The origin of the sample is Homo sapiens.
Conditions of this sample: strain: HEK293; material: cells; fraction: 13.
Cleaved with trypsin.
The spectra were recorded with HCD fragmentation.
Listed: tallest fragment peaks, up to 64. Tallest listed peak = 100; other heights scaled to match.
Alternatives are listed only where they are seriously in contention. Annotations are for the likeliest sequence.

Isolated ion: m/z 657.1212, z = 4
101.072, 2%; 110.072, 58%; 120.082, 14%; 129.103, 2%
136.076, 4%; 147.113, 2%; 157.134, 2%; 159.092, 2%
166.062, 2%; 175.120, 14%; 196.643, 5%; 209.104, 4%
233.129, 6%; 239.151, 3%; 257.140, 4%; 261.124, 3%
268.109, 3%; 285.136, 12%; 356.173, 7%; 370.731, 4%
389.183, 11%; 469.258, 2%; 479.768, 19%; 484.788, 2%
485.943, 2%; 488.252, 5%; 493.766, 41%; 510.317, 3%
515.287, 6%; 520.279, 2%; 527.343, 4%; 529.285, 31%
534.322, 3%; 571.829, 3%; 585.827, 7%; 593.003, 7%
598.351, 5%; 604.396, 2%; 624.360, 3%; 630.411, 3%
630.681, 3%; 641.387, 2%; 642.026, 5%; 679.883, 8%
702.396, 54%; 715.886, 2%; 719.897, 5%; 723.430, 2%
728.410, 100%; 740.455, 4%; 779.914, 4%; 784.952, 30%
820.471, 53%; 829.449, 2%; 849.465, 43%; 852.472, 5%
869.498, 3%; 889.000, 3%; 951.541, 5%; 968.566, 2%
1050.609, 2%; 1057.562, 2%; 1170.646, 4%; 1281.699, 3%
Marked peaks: y_1 (175.120), y_4 (527.343), y_5 (641.387), y_6 (740.455), y_6 2+ (370.731), y_7 (869.498), y_8 (968.566), y_8 2+ (484.788), y_9 2+ (534.322), y_10 2+ (598.351), y_11 2+ (679.883), y_12 2+ (728.410), y_12 3+ (485.943), y_13 2+ (784.952), y_14 2+ (820.471), y_15 2+ (889.000), y_15 3+ (593.003), y_16 3+ (642.026), b_6 (702.396), b_7 (849.465), b_8 2+ (493.766), b_9 (1057.562), b_9 2+ (529.285), b_10 (1170.646), b_10 2+ (585.827), b_12 2+ (715.886), b_13 2+ (779.914), b_13 3+ (520.279), b_14 2+ (829.449), y_4-NH3 (510.317), y_5-NH3 (624.360), y_6-NH3 (723.430), y_7-NH3 (852.472), y_8-NH3 (951.541), y_9-NH3 (1050.609), y_12-NH3 2+ (719.897), b_2-NH3 (239.151), int HA (209.104), int PY-CO (233.129), int FH-CO (257.140), int PY (261.124), int FH (285.136), int FHA (356.173), int PYQ (389.183), int FHAL (469.258), int PYQV (488.252), imm Q (101.072), imm H (110.072), imm F (120.082), imm Y (136.076)
Leading candidate: VRAFLDFHALPYQVVEVNPVRR - 99%
Mods: none | Molecular formula: C122H189N35O30 | Theoretical neutral mass: 2624.4340 Da | Precursor mass error: +8.3 ppm | Intensity explained: 91% | Protein: Prostaglandin E synthase 2 (PTGES2, Q9H7Z7) | Position in protein: 116-137 | Measured neutral mass: 2624.456 Da | Residues whose order the peaks leave open: V1-D6, P19-R21